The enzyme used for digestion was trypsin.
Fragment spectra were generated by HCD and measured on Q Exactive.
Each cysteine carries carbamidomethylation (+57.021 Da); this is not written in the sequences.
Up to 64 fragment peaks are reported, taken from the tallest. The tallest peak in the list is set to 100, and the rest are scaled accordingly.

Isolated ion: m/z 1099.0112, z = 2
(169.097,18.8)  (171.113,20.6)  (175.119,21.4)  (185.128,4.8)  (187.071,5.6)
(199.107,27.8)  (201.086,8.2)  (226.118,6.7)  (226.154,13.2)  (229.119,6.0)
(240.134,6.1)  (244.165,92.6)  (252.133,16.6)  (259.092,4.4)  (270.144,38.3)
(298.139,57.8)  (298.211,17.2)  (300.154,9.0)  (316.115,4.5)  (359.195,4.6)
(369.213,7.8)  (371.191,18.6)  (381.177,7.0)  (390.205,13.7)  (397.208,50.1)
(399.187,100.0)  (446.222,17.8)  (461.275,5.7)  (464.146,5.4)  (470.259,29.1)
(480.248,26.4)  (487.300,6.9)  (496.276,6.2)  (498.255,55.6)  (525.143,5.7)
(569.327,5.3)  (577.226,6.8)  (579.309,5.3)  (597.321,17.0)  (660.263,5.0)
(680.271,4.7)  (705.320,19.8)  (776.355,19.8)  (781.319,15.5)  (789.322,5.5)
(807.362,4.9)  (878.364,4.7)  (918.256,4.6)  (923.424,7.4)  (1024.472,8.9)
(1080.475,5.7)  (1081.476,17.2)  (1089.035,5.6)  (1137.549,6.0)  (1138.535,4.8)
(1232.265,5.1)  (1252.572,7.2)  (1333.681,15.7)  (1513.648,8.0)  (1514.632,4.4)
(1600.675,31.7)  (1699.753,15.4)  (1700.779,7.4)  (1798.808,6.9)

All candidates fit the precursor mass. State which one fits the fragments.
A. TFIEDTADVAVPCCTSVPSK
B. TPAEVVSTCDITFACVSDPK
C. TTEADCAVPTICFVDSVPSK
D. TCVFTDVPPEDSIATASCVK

Result: B, TPAEVVSTCDITFACVSDPK.

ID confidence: high, 99%
Annotation:
169.097	int PA
171.113	a2
199.107	b2
201.086	int AE
226.154	y2-H2O
229.119	int EV
244.165	y2
252.133	b3-H2O
270.144	b3
298.139	int PAE
300.154	int AEV
359.195	y3
371.191	a4
381.177	b4-H2O
397.208	int PAEV
399.187	b4
446.222	y4
470.259	a5
480.248	b5-H2O
496.276	int PAEVV
498.255	b5
569.327	a6
579.309	b6-H2O
597.321	b6
705.320	y6
776.355	y7
923.424	y8
1024.472	y9
1137.549	y10
1252.572	y11
1513.648	y13
1600.675	y14
1699.753	y15
1798.808	y16